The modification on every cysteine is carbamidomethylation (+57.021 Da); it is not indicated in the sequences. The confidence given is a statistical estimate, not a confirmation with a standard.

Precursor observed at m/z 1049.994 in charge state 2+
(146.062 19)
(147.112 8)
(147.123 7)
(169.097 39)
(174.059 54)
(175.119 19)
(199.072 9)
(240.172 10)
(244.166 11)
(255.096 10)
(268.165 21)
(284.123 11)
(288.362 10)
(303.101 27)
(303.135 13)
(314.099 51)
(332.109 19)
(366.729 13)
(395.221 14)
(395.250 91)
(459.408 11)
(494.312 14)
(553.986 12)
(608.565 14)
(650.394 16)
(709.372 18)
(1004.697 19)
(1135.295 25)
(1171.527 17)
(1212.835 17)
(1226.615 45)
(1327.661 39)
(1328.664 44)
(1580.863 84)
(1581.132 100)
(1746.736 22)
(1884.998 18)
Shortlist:
1) (+42.01)-MESDPAVTSTVCEGVLHPK [0.90]
Modified residues: acetylation on the N-terminus
Monoisotopic mass: 2097.9711 Da
Explained intensity: 39%
Backbone bonds with an ion: 8 of 18
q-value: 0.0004
Neutral mass: 2097.973 Da
Annotation: 174.059 = b1; 314.099 = internal ESD-H2O; 1226.615 = y11; 1328.664 = y12 isotope; 1327.661 = y12; 303.101 = b2; 268.165 = internal PAV; 146.062 = a1; 332.109 = internal ESD; 650.394 = y6; 494.312 = y4; 244.166 = y2; 284.123 = internal DPA; 147.112 = y1

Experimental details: The sample analysed here came from Schistosoma mansoni. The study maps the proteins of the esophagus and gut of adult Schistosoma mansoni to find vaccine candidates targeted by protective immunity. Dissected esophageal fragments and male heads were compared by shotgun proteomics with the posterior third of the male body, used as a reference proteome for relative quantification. Sample details: material: esophageal fragment; time: adult, 45 days after mouse infection. The enzyme used for digestion was trypsin.